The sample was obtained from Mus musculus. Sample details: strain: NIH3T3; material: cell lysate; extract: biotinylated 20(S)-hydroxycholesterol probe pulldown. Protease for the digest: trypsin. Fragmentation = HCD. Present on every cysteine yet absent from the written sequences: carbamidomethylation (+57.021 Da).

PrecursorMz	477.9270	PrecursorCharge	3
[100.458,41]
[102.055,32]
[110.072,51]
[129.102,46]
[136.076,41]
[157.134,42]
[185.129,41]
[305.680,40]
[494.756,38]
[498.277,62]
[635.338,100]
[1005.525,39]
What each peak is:
| m/z | ion |
|---|---|
| 102.055 | immonium E |
| 110.072 | immonium H |
| 157.134 | a(2) |
| 185.129 | b(2) |
| 494.756 | y(8)-NH3 2+ |
| 498.277 | y(4) |
| 635.338 | y(5) |
| 1005.525 | y(8) |
Best match: LAEIQELHHSVR
Assignment confidence: 0.90
Formula: C62H102N20O19
Monoisotopic mass: 1430.7630 Da
Precursor error: -2.7 ppm
Share of listed intensity explained: 71%
Bond coverage: 4 of 11
Source protein: Coiled-coil domain-containing protein 22 (Ccdc22, Q9JIG7)
Organism: Mus musculus